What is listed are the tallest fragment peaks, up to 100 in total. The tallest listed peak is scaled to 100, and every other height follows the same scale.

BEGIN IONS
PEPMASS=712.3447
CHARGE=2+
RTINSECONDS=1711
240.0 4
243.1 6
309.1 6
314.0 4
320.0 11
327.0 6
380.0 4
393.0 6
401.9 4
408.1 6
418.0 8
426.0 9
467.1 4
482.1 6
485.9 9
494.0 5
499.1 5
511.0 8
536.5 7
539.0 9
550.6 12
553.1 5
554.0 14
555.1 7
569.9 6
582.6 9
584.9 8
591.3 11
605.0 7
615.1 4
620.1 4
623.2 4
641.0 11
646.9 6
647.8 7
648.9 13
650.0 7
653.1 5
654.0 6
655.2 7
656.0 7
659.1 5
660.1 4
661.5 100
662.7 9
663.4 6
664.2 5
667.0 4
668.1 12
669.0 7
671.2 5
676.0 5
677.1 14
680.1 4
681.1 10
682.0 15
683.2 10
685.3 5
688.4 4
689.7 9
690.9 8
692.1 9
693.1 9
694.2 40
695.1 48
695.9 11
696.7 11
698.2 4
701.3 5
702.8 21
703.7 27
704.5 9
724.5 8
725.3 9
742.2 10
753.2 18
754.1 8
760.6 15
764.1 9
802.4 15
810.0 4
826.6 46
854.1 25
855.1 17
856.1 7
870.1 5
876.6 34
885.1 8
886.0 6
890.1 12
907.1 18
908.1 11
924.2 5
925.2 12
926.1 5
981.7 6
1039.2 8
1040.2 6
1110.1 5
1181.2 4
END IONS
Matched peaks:
* 467.1 = y3
* 554.0 = y4
* 682.0 = y5
* 753.2 = y6
* 854.1 = y7
* 925.2 = y8
* 1039.2 = y9
* 591.3 = y11^2
* 314.0 = b3
* 499.1 = b5
* 671.2 = b7
* 742.2 = b8
* 870.1 = b9
* 482.1 = b5-NH3
* 553.1 = b6-NH3
* 653.1 = b7-H2O
* 555.1 = y4 13C
* 754.1 = y6 13C
* 855.1 = y7 13C
* 926.1 = y8 13C
* 1040.2 = y9 13C
Proposed peptide: LEAANATAQSYER, confident
Molecular formula: C59H94N18O23; Calculated mass: 1422.6739 Da; Observed mass: 1422.675 Da

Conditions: Enzyme: trypsin. Method used for fragmentation: CID. Fragment m/z values are accurate only to about 0.5.